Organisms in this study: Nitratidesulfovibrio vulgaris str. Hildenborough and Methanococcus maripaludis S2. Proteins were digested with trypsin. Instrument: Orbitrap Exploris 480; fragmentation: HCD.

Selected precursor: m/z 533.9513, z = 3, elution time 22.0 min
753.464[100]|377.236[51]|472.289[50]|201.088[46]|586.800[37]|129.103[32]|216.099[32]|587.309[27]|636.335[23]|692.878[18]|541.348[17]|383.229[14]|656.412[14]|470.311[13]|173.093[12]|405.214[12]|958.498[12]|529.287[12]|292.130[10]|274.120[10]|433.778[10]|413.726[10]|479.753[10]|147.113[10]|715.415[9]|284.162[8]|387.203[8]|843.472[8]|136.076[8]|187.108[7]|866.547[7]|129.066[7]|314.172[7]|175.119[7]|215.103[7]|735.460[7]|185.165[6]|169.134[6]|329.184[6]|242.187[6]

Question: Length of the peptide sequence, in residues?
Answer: It contains 14 residues.

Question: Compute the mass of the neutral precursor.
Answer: 1598.832 Da, found by subtracting 1.00728 from the m/z and multiplying the difference by 3.

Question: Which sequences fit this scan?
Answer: TNLVDVDQKDPLSR [confident]

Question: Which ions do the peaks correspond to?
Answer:
  175.119 y(1)
  216.099 b(2)
  314.172 int VDV
  329.184 b(3)
  413.726 y(7)-NH3²⁺
  472.289 y(4)
  479.753 y(8)²⁺
  529.287 y(9)²⁺
  586.800 y(10)²⁺
  636.335 y(11)²⁺
  692.878 y(12)²⁺
  715.415 y(6)
  843.472 y(7)
  958.498 y(8)

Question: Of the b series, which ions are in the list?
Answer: b2 and b3.